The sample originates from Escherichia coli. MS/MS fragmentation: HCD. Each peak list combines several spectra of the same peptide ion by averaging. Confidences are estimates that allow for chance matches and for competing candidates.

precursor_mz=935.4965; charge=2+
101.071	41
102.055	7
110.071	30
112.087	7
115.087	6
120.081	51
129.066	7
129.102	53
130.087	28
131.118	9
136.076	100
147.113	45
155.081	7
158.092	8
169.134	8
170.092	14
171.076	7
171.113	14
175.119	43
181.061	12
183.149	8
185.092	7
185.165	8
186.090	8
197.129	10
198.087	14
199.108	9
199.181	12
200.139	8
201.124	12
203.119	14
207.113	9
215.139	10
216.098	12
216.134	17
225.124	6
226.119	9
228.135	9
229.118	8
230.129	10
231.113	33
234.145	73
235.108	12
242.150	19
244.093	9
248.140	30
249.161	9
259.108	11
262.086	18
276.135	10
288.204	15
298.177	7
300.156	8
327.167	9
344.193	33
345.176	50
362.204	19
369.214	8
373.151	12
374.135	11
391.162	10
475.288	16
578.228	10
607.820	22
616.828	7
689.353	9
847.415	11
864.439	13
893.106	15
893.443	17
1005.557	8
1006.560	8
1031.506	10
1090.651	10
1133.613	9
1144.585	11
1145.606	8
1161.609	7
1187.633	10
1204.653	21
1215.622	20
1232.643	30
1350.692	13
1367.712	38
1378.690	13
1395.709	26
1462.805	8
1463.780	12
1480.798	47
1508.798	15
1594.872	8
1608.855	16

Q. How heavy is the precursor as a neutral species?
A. 1868.978 Da; that is (m/z − 1.00728) times 2.

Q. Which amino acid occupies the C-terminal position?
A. The residue is lysine (K).

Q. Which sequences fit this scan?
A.
1. QFDFGLRPSLAYLQSK (0.99)

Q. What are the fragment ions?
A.
101.071	a1
112.087	Imm-R-NH3
120.081	Imm-F
129.102	y1-H2O
130.087	y1-NH3
136.076	Imm-Y
147.113	y1
171.113	GL internal
185.092	PS internal
198.087	QS-H2O internal
201.124	SL internal
207.113	AY-CO internal
216.098	QS internal
216.134	y2-H2O
234.145	y2
235.108	AY internal
242.150	LQ internal
248.140	a2
259.108	b2-NH3
276.135	b2
298.177	PSL internal
344.193	y3-H2O
345.176	y3-NH3
362.204	y3
369.214	PSLA internal
373.151	b3-H2O
374.135	b3-NH3
391.162	b3
475.288	y4
578.228	b5-NH3
607.820	b11-H2O^2+
616.828	b11^2+
689.353	b12-H2O^2+
847.415	b7-NH3
864.439	b7
1006.560	y9
1031.506	b9-NH3
1133.613	a10
1144.585	b10-NH3
1145.606	b10-NH3 isotope
1161.609	b10
1204.653	a11
1215.622	b11-NH3
1232.643	b11
1367.712	a12
1378.690	b12-NH3
1395.709	b12
1462.805	y13-NH3
1480.798	a13
1508.798	b13
1594.872	y14

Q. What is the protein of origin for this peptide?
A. Outer membrane porin C (ompC, P06996), residues 287 to 302.